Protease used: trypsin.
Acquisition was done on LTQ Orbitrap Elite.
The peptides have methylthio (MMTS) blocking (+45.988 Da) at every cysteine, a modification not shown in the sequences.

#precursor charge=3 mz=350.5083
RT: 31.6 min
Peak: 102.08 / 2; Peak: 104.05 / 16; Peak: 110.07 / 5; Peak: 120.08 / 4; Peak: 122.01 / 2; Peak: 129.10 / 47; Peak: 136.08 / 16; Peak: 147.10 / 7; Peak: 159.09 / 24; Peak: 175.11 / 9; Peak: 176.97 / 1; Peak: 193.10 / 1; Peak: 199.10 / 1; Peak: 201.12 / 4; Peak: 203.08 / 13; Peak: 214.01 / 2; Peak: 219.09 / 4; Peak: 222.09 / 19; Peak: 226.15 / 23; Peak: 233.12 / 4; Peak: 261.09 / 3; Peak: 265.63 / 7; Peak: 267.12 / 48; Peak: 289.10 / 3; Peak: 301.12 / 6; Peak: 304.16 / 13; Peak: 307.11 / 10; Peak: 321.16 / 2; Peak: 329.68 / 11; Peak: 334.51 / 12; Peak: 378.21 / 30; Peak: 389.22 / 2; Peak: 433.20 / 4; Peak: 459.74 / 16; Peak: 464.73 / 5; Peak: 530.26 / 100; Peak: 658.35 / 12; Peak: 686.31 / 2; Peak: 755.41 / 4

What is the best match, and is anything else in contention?
MYPKPEER, 0.99

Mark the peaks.
* 104.05 = immonium M
* 136.08 = immonium Y
* 226.15 = PK internal
* 265.63 = y4++
* 267.12 = a2
* 304.16 = y2
* 321.16 = y5-NH3++
* 329.68 = y5++
* 378.21 = y6++
* 389.22 = YPK internal
* 433.20 = y3
* 459.74 = y7++
* 530.26 = y4
* 658.35 = y5
* 755.41 = y6

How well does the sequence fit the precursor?
Error in ppm: +1.8 (calculated m/z 350.5077).

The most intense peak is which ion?
m/z 530.26 corresponds to y4, i.e. the last 4 residues (PEER), charge 1+.

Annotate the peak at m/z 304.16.
m/z 304.16, ion y2, the last 2 residues (ER), charge 1+.